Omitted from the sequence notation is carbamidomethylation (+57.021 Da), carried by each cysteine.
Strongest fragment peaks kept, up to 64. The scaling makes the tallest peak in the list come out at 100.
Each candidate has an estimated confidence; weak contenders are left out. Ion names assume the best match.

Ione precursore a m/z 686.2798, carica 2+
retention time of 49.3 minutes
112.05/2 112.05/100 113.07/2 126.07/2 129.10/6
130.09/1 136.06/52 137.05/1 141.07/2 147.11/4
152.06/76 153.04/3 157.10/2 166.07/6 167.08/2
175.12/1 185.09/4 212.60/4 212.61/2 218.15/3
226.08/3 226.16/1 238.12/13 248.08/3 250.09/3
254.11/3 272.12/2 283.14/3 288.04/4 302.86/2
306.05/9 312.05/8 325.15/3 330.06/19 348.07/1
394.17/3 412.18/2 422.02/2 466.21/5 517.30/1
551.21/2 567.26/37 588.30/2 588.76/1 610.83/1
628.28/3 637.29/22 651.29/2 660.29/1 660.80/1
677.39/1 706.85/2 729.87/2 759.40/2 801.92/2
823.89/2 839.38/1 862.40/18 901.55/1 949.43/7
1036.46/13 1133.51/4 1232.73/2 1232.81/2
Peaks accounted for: y1-H2O (129.10), y1-NH3 (130.09), b2-H3PO4 (141.07), y1 (147.11), b3-H3PO4 (238.12), int. PSS-H2O (254.11), int. PSS (272.12), b4-H3PO4 (325.15), b5-H3PO4 (412.18), y8-H2O 2+ (466.21), y4 (551.21), y10 2+ (567.26), precursor-H3PO4 2+ (637.29), y7 (862.40), y8 (949.43), y9 (1036.46), y10 (1133.51)
Candidate: S(ph)APSSPTLDCEK
Confidence: 99%
Elemental formula: C52H87N14O25PS | Calculated monoisotopic mass: 1370.5425 Da | Precursor error: +1.8 ppm | Bonds covered: 6 of 11 | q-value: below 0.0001 | Protein: Nuclear distribution protein nudE-like 1 (NDEL1, Q9GZM8) | Protein's organism: Homo sapiens | Precursor neutral mass: 1370.545 Da

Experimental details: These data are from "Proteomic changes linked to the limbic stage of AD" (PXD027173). Sample from Homo sapiens. The sample: material: brain tissue, entorhinal cortex; clinical group: Alzheimer's disease (Braak stage III-IV); extract: Fe(III)-IMAC phosphopeptide enrichment. Peptides were generated by digestion with trypsin. Recorded with HCD fragmentation (instrument: Q Exactive HF).